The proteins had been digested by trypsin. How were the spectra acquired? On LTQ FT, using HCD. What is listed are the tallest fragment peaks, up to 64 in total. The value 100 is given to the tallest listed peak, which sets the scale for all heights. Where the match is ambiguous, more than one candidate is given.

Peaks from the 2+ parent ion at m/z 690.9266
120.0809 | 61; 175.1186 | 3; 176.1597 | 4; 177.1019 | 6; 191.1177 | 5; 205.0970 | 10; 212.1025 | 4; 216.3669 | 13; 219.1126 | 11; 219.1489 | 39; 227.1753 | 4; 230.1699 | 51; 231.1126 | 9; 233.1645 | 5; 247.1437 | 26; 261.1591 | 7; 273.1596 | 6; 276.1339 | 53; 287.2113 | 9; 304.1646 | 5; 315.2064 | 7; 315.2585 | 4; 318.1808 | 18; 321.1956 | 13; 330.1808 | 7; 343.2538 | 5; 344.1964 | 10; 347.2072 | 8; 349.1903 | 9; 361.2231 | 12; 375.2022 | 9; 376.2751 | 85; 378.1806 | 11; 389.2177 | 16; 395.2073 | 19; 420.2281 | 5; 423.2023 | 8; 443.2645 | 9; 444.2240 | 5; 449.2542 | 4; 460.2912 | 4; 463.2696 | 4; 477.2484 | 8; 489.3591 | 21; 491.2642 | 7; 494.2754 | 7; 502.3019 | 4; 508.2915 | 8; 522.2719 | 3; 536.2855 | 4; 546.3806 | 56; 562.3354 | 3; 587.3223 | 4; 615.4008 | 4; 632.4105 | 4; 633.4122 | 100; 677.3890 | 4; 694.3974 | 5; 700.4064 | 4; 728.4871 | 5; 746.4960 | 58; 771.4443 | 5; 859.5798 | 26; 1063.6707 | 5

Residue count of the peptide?
Length: 11 residues.

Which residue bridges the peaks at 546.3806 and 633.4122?
The two peaks differ by 87.0316; this matches serine (S), residue mass 87.0320.

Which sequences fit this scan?
1. VFAGFLLSGIK[TMT6plex] (0.99)

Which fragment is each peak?
376.28 y1, 489.36 y2, 546.38 y3, 633.41 y4, 746.50 y5, 859.58 y6, 1063.67 y8, 247.14 b2, 318.18 b3, 375.20 b4, 522.27 b5, 615.40 y4-H2O, 728.49 y5-H2O, 219.15 a2, 347.21 a4, 494.28 a5, 177.10 internal-GF-CO, 191.12 internal-FA-CO, 205.10 internal-GF, 219.11 internal-FA, 227.18 internal-LL, 233.16 internal-FL-CO, 261.16 internal-FL, 276.13 internal-FAG, 389.22 internal-AGFL, 423.20 internal-FAGF, 120.08 imm F, 230.17 whole tag